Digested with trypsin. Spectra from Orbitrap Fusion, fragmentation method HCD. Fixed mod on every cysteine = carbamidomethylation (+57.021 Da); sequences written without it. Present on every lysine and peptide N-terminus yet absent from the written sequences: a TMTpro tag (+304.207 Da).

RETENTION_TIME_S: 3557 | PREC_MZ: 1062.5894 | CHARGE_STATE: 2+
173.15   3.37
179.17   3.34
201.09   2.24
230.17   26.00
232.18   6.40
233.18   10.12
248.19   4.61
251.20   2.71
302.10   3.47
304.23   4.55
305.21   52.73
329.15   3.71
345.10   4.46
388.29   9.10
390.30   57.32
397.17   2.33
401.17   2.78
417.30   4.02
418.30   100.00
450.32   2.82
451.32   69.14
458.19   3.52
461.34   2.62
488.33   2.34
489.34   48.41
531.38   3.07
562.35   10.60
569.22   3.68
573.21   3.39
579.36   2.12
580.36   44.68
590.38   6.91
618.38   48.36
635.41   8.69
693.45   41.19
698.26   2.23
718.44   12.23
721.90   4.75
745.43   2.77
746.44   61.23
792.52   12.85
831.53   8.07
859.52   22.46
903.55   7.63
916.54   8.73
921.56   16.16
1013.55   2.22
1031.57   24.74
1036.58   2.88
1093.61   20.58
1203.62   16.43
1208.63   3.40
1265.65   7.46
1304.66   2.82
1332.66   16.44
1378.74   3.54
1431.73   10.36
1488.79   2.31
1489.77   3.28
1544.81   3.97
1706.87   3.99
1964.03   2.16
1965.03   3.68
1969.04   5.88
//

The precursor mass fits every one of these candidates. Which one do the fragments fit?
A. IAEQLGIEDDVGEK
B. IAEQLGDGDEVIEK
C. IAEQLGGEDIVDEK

Selected: B, IAEQLGDGDEVIEK.

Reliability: 99%
Assigned peaks: b1 418.30; y1 451.32; b4 746.44; a1 390.30; tag ion 305.21; b2 489.34; b3 618.38; y2 580.36; y3 693.45; b7 1031.57; b5 859.52; y7 1093.61; b10 1332.66; b9 1203.62; y5 921.56; y4 792.52; a4 718.44; y2-H2O 562.35; b11 1431.73; b6 916.54; a5 831.53; y5-H2O 903.55; y9 1265.65; a3 590.38; internal GDGD 345.10; y13 1706.87; b12 1544.81; internal AEQ 329.15; y10 1378.74; internal GDE 302.10; y8 1208.63; y11-NH3 1489.77; y6 1036.58; a10 1304.66; internal GDEV 401.17; a2 461.34; y11-H2O 1488.79; internal AE 201.09; b7-H2O 1013.55